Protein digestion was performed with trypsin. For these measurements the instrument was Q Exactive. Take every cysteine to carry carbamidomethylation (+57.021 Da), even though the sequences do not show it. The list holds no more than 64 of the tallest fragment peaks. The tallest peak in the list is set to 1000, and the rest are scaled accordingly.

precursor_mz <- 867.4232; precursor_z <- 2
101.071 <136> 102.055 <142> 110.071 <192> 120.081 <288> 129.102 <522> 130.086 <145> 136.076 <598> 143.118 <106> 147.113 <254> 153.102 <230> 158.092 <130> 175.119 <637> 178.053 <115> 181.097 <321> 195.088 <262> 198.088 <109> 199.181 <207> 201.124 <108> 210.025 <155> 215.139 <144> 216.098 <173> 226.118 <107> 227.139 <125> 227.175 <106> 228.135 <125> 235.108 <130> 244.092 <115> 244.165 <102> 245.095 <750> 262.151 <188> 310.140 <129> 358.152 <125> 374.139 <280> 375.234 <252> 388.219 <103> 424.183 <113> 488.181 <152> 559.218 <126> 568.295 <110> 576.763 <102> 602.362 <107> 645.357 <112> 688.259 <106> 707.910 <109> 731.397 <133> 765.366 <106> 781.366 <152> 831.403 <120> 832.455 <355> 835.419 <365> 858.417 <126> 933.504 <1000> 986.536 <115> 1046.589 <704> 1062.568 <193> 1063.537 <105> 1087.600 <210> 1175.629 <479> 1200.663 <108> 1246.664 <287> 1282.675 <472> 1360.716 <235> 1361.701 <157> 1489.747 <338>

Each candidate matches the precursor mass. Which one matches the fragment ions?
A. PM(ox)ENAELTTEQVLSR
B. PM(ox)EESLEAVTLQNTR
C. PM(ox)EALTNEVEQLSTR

Answer: A
b and y ions matched in the spectrum: 17 for A, 5 for B and 6 for C.

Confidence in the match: 0.99
Peaks accounted for:
mz,ion
101.071,imm Q
102.055,imm E
158.092,y1-NH3+
175.119,y1+
181.097,b2-CH4SO+
201.124,internal LS
215.139,internal LT
216.098,internal EN-CO
228.135,internal QV
244.092,internal EN
245.095,b2+
262.151,y2+
310.140,b3-CH4SO+
374.139,b3+
375.234,y3+
424.183,b4-CH4SO+
488.181,b4+
559.218,b5+
602.362,y5+
688.259,b6+
731.397,y6+
832.455,y7+
835.419,precursor-CH4SO++
858.417,precursor-H2O++
933.504,y8+
1046.589,y9+
1175.629,y10+
1246.664,y11+
1360.716,y12+
1489.747,y13+